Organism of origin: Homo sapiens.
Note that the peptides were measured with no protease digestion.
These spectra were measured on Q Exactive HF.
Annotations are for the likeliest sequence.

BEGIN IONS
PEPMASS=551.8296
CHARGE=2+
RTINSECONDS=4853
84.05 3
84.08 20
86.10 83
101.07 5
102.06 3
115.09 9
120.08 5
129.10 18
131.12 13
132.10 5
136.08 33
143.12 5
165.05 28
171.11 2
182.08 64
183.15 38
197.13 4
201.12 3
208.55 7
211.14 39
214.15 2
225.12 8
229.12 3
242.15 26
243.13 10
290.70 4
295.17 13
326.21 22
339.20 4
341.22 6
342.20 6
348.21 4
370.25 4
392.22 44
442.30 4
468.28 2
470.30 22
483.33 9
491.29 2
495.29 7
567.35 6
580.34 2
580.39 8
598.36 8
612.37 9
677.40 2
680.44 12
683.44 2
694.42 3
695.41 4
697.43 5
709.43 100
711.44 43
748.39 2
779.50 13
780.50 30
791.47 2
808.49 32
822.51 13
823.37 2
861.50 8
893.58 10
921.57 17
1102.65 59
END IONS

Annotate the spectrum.
182.08 y1+ +Y | 295.17 y2+ +L | 392.22 y3+ +P | 491.29 y4+ +V | 861.50 y7+ +KIE | 495.29 y8++ +Q | 242.15 b2+ +LQ | 370.25 b3+ +K | 483.33 b4+ +I | 612.37 b5+ +E | 711.44 b6+ +V | 808.49 b7+ +P | 921.57 b8+ +L | 225.12 b2-NH3+ | 694.42 b6-NH3+ | 791.47 b7-NH3+ | 214.15 a2+ | 683.44 a6+ | 780.50 a7+ | 893.58 a8+ | 1102.65 precursor+ | 183.15 int(PL-CO) | 197.13 int(VP) | 201.12 int(EV-CO) | 211.14 int(PL) | 229.12 int(EV) | 243.13 int(IE) | 342.20 int(IEV) | 470.30 int(KIEV) | 84.05 imm E-H2O | 84.08 imm K-NH3 | 86.10 imm L/I | 101.07 imm Q | 102.06 imm E | 136.08 imm Y

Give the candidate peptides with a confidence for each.
LQKIEVPLY
Estimated confidence: 0.99
Other possibilities: none in contention

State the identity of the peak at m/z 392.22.
That peak, m/z 392.22, is y3+: the last 3 residues (PLY), charge 1+.